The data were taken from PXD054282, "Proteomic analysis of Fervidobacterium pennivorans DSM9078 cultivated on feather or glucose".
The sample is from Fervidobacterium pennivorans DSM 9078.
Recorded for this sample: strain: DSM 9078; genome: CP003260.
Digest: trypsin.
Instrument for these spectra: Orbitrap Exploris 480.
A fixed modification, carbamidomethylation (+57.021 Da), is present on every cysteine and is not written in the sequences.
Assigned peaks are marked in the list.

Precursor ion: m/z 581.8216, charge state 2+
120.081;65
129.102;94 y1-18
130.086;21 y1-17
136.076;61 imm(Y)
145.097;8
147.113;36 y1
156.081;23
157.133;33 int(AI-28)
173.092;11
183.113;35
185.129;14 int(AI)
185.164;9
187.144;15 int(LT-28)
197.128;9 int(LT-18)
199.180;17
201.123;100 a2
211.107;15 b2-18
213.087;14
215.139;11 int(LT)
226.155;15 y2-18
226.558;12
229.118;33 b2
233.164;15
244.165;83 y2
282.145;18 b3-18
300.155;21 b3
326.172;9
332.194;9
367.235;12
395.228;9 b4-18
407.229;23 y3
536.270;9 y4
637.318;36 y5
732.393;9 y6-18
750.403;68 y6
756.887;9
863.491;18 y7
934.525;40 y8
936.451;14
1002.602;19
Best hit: EVAILTEYPK
Reliability: firm, 99%
Chemical formula: C54H87N11O17
Calculated monoisotopic mass: 1161.6281 Da
Share of listed intensity explained: 74%
Bond coverage: 8 of 9
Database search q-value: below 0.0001
Protein match: Glycine--tRNA ligase beta subunit (glyS, H9UCQ5)
Location: 242-251
Organism: Fervidobacterium pennivorans
Measured neutral mass: 1161.629 Da